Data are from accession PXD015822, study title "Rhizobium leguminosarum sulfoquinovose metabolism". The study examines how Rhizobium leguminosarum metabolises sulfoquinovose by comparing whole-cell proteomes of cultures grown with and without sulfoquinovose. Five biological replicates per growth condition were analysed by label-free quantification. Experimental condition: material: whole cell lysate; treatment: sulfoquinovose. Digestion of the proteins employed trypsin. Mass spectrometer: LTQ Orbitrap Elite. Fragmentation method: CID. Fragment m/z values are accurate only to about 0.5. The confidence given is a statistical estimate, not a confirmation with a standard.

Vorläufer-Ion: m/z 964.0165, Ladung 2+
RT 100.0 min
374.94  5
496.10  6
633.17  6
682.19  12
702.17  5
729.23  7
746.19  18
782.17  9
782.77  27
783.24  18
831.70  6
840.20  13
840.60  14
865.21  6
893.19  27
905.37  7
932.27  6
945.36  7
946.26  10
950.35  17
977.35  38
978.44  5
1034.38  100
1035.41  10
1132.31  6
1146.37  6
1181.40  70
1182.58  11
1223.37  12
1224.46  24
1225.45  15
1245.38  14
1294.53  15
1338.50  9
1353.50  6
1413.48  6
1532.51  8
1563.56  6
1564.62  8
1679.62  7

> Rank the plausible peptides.
VFQEEIFGPVVSVTTFK
Certainty: very high

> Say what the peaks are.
{"496.10": "y_4", "682.19": "y_6", "977.35": "y_9", "1034.38": "y_10", "1181.40": "y_11", "1294.53": "y_12", "840.60": "y_15²⁺", "374.94": "b_3", "633.17": "b_5", "746.19": "b_6", "893.19": "b_7", "950.35": "b_8", "1146.37": "b_10", "1245.38": "b_11", "1532.51": "b_14", "831.70": "y_15-H2O²⁺", "905.37": "y_16-H2O²⁺", "729.23": "b_6-NH3", "932.27": "b_8-H2O", "1413.48": "b_13-H2O", "865.21": "a_7", "978.44": "y_9+i", "1035.41": "y_10+i", "1182.58": "y_11+i"}